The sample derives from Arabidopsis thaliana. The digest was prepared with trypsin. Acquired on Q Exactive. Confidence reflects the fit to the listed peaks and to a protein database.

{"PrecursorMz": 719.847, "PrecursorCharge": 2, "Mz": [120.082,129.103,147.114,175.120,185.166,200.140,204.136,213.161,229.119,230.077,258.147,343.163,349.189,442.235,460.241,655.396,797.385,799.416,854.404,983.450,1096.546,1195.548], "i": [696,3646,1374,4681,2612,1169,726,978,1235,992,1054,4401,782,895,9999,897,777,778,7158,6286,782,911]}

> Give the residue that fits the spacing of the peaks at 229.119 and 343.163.
The spacing of 114.044 matches asparagine (N), whose residue mass is 114.043.

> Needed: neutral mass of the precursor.
1437.679 Da, obtained as 2 × (m/z − 1.00728).

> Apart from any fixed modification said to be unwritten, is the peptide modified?
None to report.

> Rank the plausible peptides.
IDNLEGSDEYKR (prob. 0.99)

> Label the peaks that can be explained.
[(854.404, "y7"), (983.450, "y8"), (175.120, "y1"), (343.163, "b3"), (229.119, "b2"), (230.077, "int(DN)"), (797.385, "y6")]

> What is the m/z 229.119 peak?
m/z 229.119 is labelled b2, which refers to the first 2 residues (ID), charge 1+.

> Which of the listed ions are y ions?
y1, y6, y7 and y8.

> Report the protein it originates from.
Polyribonucleotide nucleotidyltransferase 1, chloroplastic (PNP1, Q8GZQ3), residues 497 to 508 (other genes whose proteins hold it: 2).